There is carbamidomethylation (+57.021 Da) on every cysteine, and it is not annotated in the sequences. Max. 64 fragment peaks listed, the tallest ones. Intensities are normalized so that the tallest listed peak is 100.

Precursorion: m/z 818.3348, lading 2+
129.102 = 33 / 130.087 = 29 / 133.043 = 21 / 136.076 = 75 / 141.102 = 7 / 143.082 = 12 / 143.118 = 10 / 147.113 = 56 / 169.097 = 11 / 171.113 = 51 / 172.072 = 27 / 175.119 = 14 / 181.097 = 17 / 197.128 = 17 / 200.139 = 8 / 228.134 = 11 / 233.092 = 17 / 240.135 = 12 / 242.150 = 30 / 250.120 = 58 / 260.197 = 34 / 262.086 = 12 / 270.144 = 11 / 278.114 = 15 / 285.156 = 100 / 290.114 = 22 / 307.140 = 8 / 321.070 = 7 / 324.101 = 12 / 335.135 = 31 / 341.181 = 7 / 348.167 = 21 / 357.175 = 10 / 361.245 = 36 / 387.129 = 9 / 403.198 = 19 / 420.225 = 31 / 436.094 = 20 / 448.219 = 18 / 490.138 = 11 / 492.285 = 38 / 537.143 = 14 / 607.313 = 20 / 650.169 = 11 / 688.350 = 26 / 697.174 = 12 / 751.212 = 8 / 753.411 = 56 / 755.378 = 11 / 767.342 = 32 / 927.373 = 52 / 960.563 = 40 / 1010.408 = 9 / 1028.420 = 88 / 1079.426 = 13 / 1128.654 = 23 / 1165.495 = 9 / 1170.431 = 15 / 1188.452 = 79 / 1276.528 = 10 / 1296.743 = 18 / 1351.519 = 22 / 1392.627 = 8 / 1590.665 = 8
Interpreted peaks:
- 147.113: y1 +K
- 260.197: y2 +L
- 361.245: y3 +T
- 492.285: y4 +M
- 607.313: y5 +D
- 767.342: y6 +C
- 927.373: y7 +C
- 1028.420: y8 +T
- 1188.452: y9 +C
- 1351.519: y10 +Y
- 171.113: b2 +IG
- 285.156: b3 +N
- 448.219: b4 +Y
- 129.102: y1-H2O
- 130.087: y1-NH3
- 1010.408: y8-H2O
- 1170.431: y9-H2O
- 143.118: a2
- 420.225: a4
- 172.072: internal-GN
- 250.120: internal-NY-CO
- 262.086: internal-CT
- 278.114: internal-NY
- 321.070: internal-CC
- 324.101: internal-YC
- 335.135: internal-GNY
- 436.094: internal-CCD
- 537.143: internal-TCCD
- 133.043: imm. C(cam)
- 136.076: imm. Y
Candidate: IGNYCTCCDMTLK, probability 0.99
Mods: only the fixed ones | Elemental formula: C65H106N18O23S4 | Share of listed intensity explained: 67% | Cleavages seen: 11 of 12 | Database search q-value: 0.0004 | Protein: SFRICE_014130 (LOC118280960, A0A2H1WE80)

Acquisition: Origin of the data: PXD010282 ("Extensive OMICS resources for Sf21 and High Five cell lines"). Species listed for the study: Spodoptera frugiperda and Trichoplusia ni. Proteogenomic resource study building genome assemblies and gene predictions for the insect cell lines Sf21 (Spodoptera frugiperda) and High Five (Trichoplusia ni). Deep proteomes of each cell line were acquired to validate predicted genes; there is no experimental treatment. Sample conditions: strain: Sf21; material: cells; extract: tryptic peptides, high pH reversed-phase prefractionated; method: MaxQuant Andromeda peak list, HCD FTMS. For digestion, trypsin was used. Fragment m/z values are singly charged equivalents where a charge could be assigned, and as recorded otherwise.